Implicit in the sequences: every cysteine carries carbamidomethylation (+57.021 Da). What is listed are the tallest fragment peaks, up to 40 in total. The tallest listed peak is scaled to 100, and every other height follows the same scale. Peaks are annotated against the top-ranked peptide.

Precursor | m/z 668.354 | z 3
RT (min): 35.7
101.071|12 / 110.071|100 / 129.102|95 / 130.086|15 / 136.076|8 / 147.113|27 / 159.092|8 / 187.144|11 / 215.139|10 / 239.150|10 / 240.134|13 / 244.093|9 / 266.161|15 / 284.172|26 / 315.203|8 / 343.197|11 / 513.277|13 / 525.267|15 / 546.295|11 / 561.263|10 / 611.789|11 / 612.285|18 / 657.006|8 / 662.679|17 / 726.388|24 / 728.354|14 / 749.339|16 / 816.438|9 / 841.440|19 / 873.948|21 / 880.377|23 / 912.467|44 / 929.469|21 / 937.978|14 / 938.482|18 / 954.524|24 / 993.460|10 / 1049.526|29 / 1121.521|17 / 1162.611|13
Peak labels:
| m/z | ion |
|---|---|
| 101.071 | Q immonium |
| 110.071 | H immonium |
| 129.102 | y_1-H2O |
| 130.086 | y_1-NH3 |
| 147.113 | y_1 |
| 159.092 | W immonium |
| 239.150 | b_2-H2O |
| 240.134 | b_2-NH3 |
| 244.093 | int(QD) |
| 266.161 | y_2-H2O |
| 284.172 | y_2 |
| 513.277 | y_4 |
| 525.267 | y_8++ |
| 546.295 | b_9++ |
| 662.679 | precursor-NH3+++ |
| 726.388 | y_6 |
| 728.354 | b_6 |
| 816.438 | y_13++ |
| 841.440 | b_7 |
| 873.948 | y_14++ |
| 912.467 | y_7 |
| 929.469 | y_15-NH3++ |
| 937.978 | y_15++ |
| 938.482 | y_15++ iso1 |
| 954.524 | b_8 |
| 1049.526 | y_8 |
| 1162.611 | y_9 |
Match: KQDIENILHWNVTQHK
Reliability: almost certain
Alternative assignments: n/a
Modified residues: none
Calculated mass: 2002.0385 Da
Backbone bonds with an ion: 11 of 15
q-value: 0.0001
Protein: Cytoplasmic aconitate hydratase (ACO1, P21399)
Species: Homo sapiens
Measured neutral mass: 2002.040 Da
Residues the ladder does not order: I4-N6, N11-V12, T13-Q14
Apparently also in the isolation window: LTGAIMHYGNMK [z=2] - b_2 215.139, b_4 343.197, y_6 749.339, y_7 880.377, y_8 993.460, y_10 1121.521

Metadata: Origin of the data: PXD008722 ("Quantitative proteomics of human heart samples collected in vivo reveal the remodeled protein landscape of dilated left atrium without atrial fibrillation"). The sample material stems from Homo sapiens. Conditions of this sample: material: right atrium biopsy; clinical group: mitral valve regurgitation; fraction: 5. Peptides were produced with trypsin as the protease. Fragmentation was carried out by HCD, with Q Exactive as the instrument.